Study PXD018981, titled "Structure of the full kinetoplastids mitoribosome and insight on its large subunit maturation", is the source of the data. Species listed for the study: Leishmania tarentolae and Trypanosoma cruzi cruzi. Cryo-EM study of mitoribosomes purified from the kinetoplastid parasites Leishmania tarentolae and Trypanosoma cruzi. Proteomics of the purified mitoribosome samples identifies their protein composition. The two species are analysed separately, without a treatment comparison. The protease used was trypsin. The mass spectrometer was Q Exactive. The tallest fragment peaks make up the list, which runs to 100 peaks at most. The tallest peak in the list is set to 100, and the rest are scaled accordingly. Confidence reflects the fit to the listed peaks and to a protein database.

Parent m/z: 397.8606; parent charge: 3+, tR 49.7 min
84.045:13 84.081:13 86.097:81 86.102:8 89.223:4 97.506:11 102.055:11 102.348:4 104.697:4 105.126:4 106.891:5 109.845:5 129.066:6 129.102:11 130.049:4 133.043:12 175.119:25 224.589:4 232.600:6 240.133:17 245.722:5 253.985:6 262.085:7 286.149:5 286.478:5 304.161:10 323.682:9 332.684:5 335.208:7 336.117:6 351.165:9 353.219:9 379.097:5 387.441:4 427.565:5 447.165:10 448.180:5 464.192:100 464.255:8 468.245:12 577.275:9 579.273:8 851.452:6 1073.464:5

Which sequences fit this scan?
{"EKLDEIC(+57.02)ER": "99%"}

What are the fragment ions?
y3 = 464.192 | immonium L/I = 86.097 | y1 = 175.119 | b2-H2O = 240.133 | immonium E-H2O = 84.045 | immonium K-NH3 = 84.081 | b4-H2O = 468.245 | immonium C(cam) = 133.043 | a1 = 102.055 | y2 = 304.161 | y3-NH3 = 447.165 | y4 = 577.275 | b3-H2O = 353.219 | y3++ = 232.600 | y2-H2O = 286.149

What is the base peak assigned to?
At m/z 464.192: y3, corresponding to the last 3 residues (CER), charge 1+.

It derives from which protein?
Uncharacterized protein (C3747_136g108, A0A2V2W9E3, Trypanosoma cruzi), residues 563 to 571 (shared; other genes: 3).